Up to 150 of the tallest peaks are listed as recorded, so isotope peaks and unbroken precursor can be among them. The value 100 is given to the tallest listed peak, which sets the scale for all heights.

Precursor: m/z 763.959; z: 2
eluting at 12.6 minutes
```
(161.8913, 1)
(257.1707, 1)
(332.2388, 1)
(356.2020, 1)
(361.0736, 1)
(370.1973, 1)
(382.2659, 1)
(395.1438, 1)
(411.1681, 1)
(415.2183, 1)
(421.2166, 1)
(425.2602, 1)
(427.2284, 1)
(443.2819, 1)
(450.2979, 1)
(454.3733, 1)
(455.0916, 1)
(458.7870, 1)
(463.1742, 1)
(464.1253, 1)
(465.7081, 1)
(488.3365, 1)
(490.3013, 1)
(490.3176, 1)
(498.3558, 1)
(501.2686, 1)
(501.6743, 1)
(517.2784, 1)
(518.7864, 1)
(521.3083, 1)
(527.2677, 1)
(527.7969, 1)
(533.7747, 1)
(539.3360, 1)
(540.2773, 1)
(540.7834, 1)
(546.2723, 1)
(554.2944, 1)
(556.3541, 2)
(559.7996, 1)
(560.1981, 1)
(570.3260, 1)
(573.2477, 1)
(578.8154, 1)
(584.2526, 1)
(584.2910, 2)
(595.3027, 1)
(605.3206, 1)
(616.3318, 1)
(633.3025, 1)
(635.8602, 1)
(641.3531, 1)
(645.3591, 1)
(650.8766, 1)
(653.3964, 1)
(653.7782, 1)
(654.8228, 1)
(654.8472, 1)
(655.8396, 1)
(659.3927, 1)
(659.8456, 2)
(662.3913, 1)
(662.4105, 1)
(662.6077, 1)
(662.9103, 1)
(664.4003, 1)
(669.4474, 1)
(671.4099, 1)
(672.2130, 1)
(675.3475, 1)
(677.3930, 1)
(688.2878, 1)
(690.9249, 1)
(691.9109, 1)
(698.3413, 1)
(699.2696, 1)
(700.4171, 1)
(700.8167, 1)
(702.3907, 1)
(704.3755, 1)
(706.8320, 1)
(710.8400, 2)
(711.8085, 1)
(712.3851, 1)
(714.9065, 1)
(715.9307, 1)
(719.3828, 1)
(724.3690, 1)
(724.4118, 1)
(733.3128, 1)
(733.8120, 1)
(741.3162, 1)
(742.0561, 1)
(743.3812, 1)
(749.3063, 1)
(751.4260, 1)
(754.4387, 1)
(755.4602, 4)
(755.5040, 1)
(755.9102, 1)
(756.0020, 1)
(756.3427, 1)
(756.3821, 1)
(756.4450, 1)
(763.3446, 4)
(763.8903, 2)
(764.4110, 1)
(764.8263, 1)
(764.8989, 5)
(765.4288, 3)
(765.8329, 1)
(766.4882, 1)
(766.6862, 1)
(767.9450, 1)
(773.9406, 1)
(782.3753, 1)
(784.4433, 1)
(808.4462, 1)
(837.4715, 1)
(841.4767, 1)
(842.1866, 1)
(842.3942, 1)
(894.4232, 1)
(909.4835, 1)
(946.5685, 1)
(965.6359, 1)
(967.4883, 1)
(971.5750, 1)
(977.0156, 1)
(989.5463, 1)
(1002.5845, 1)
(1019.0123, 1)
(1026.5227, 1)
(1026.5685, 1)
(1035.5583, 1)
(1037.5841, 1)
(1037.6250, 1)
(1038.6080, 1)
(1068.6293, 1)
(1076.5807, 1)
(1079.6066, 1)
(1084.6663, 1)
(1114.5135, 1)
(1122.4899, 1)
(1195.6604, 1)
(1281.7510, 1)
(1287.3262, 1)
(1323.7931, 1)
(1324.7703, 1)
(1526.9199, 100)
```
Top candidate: KVNTLIRPDGTKK(+57.02)
Confidence: 15%
Other contenders: KVNTLIRPDGTK(+57.02)K, probability 15%; KVNTLIRPD(+57.02)GTKK, probability 5%
Positional isomers that this scan does not fully resolve.
Explained peaks for the leading candidate:
- y4, 490.3013
- b5, 556.3541
- y5, 605.3206
- b12-18^2, 653.3964
- b12^2, 662.3913
- y6, 702.3907
- y8, 971.5750
- b9, 1037.6250
- y9, 1084.6663
- b11, 1195.6604
- y11-18, 1281.7510
- b12, 1323.7931

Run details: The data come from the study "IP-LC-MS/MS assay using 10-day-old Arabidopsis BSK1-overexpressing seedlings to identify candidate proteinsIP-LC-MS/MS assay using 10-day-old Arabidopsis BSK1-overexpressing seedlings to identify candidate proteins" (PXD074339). Sample origin: Arabidopsis thaliana. Peptides were produced with trypsin as the protease. Peptides were fragmented with CID and the spectra were recorded on timsTOF Pro.